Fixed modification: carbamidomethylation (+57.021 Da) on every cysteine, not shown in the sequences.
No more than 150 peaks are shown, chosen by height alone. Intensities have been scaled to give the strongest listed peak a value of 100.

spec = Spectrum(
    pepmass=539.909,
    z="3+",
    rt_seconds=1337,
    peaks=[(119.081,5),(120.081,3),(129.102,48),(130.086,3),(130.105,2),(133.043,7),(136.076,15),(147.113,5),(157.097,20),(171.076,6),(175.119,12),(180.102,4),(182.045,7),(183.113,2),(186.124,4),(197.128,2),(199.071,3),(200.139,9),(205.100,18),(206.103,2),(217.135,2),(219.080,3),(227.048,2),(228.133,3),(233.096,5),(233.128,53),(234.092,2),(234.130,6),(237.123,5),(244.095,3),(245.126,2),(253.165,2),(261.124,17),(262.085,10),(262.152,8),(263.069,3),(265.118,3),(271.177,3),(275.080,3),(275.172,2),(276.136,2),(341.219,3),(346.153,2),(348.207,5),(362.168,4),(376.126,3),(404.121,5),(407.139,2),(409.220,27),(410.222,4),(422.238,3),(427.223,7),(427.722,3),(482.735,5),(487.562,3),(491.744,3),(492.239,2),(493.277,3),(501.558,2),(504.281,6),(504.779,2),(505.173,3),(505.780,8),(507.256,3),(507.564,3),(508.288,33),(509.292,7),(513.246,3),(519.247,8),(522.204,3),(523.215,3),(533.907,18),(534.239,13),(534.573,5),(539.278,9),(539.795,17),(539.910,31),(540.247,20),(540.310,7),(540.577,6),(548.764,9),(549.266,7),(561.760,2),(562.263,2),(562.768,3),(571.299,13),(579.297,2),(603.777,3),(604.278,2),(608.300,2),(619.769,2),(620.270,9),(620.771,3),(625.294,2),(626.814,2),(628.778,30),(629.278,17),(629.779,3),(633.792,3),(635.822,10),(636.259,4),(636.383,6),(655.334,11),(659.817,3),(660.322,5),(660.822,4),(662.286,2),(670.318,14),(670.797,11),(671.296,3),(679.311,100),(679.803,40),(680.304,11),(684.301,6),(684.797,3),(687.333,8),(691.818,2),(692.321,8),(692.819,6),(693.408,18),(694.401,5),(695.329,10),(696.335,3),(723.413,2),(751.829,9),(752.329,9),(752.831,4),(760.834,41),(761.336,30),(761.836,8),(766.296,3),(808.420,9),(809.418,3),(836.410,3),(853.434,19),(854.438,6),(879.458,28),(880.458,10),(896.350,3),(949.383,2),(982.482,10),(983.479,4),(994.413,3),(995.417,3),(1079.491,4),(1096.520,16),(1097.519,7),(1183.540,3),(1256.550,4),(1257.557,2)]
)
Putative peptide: PYTCNECGKVFSR - 0.99
Share of listed intensity explained: 59%
Measured neutral mass: 1616.705 Da
Residues whose order the peaks leave open: none
Peak annotations:
- y1+, 175.119
- y2+, 262.152
- y3+, 409.220
- y4+, 508.288
- y5+, 636.383
- y6+, 693.408
- y7+, 853.434
- y7++, 427.223
- y8+, 982.482
- y8++, 491.744
- y9+, 1096.520
- y9++, 548.764
- y10+, 1256.550
- y10++, 628.778
- y11++, 679.311
- y12++, 760.834
- b2+, 261.124
- b3+, 362.168
- b4+, 522.204
- y2-NH3+, 245.126
- y7-NH3+, 836.410
- y8-H2O++, 482.735
- y9-NH3+, 1079.491
- y10-H2O++, 619.769
- y10-NH3++, 620.270
- y11-NH3++, 670.797
- y12-H2O++, 751.829
- y12-NH3++, 752.329
- a2+, 233.128
- prec-H2O+++, 533.907
- prec+++, 539.910
- int(GK), 186.124
- int(TC-CO), 234.092
- int(YT-CO), 237.123
- int(NE), 244.095
- int(TC), 262.085
- int(YT), 265.118
- int(CN), 275.080
- int(CGK), 346.153
- int(TCN), 376.126
- int(CNE), 404.121
- int(TCNE), 505.173
- imm F, 120.081
- imm C(cam), 133.043
- imm Y, 136.076
- a2+ isotope, 234.130
- y3+ isotope, 410.222
- y7++ isotope, 427.722
- y4+ isotope, 509.292
- prec-H2O+++ isotope, 534.239
- prec-H2O+++ 2nd isotope, 534.573
- prec+++ isotope, 540.247
- prec+++ 2nd isotope, 540.577
- y9++ isotope, 549.266
- y10-NH3++ isotope, 620.771
- y10++ isotope, 629.278
- y10++ 2nd isotope, 629.779
- y11-NH3++ isotope, 671.296
- y12-NH3++ isotope, 752.831
- y12++ isotope, 761.336
- y12++ 2nd isotope, 761.836
- y7+ isotope, 854.438
- y8+ isotope, 983.479
- y9+ isotope, 1097.519
- y10+ isotope, 1257.557

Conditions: Conditions of this sample: run type: standard. MS2 fragmentation method: HCD. Origin: chemical peptide synthesis.